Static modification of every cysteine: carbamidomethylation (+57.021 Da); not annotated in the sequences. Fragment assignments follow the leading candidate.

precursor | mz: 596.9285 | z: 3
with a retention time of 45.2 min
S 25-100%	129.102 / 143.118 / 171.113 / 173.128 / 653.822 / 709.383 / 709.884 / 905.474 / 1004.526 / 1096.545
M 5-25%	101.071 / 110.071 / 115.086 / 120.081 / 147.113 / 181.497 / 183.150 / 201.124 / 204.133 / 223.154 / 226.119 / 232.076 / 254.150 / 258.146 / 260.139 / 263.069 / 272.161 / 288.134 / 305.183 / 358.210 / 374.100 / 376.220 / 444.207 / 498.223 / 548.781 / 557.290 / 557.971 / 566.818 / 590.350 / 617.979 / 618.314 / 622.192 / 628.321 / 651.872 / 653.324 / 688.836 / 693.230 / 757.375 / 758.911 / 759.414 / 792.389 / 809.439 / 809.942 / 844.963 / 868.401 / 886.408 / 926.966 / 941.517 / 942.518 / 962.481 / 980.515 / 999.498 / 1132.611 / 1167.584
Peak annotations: 101.071 (immonium Q), 110.071 (immonium H), 129.102 (y1-H2O), 147.113 (y1), 232.076 (b2), 444.207 (y3), 548.781 (y9++), 557.290 (y4), 622.192 (b5), 628.321 (y5), 693.230 (b6), 757.375 (y6), 868.401 (y7-H2O), 886.408 (y7), 999.498 (y8), 1096.545 (y9), 1167.584 (y10)
Leading candidate: ACQDM[Oxidation]APIEEALCHK - 99%
Chemical formula: C72H117N21O26S3
Calculated mass: 1787.7641 Da
Bond coverage: 10 of 14
Organism: Toxoplasma gondii

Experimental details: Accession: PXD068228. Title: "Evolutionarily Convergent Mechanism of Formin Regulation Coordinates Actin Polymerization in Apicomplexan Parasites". The specimen is from Toxoplasma gondii ME49. The sample: strain: ME49; extract: in-gel tryptic digest. Proteins were cut into peptides with trypsin. Spectrometer: Orbitrap Eclipse.